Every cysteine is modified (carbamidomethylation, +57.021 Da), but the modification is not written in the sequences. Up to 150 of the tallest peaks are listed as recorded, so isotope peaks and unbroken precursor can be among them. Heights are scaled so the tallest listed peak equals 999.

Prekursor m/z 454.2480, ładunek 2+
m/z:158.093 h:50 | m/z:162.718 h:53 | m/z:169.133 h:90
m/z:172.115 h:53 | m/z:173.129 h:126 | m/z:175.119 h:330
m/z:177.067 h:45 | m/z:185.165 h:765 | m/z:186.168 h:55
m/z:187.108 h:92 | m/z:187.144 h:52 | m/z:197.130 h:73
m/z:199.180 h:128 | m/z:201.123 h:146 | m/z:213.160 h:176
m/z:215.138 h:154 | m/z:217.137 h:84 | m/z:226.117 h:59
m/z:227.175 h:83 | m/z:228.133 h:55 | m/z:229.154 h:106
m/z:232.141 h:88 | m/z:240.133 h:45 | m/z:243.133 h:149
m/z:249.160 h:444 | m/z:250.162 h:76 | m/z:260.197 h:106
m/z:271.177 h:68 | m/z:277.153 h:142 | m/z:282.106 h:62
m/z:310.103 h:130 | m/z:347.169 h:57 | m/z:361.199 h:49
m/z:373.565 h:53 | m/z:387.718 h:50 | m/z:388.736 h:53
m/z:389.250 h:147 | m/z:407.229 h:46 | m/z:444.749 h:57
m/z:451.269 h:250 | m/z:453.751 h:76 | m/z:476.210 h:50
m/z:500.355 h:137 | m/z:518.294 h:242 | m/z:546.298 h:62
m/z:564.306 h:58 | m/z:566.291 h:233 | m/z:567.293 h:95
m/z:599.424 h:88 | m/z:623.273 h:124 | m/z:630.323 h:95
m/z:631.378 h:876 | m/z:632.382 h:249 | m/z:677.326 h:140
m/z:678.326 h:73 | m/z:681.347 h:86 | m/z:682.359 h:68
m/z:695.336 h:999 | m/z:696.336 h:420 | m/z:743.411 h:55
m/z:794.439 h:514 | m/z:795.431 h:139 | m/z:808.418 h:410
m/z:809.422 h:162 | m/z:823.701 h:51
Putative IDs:
  VLEDYLR | high
PTMs: none | Formula: C41H66N10O13 | Precursor error: +0.4 ppm | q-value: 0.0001 | From protein: Threonine--tRNA ligase (thrS, O67583) | Protein positions: 277-283 | Organism: Aquifex aeolicus | Precursor neutral mass: 906.481 Da | Order taken from the database: Y5-L6
Labelled peaks: {"175.119": "y1", "451.269": "y3", "566.291": "y4", "695.336": "y5", "808.418": "y6", "213.160": "b2", "158.093": "y1-NH3", "271.177": "y2-NH3", "677.326": "y5-H2O", "185.165": "a2", "186.168": "a2 isotope", "567.293": "y4 isotope", "678.326": "y5-H2O isotope", "696.336": "y5 isotope", "809.422": "y6 isotope"}
Likely interfering peptide: IYLETLR, 2+, precursor 454.27. Ions: b2 277.153, y3 389.250, y4 518.294, y5 631.378, y6 794.439

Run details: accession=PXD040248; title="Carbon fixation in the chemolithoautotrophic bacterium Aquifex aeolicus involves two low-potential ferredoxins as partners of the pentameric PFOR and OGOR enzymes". Sampled organism(s): Aquifex aeolicus. The sample: strain: VF5; material: cells; medium: SME mineral medium with thiosulfate under H2/CO2; time: late exponential phase; extract: total protein extract (5% SDS), S-Trap digestion. The protease used was trypsin. Setup: Q Exactive, HCD.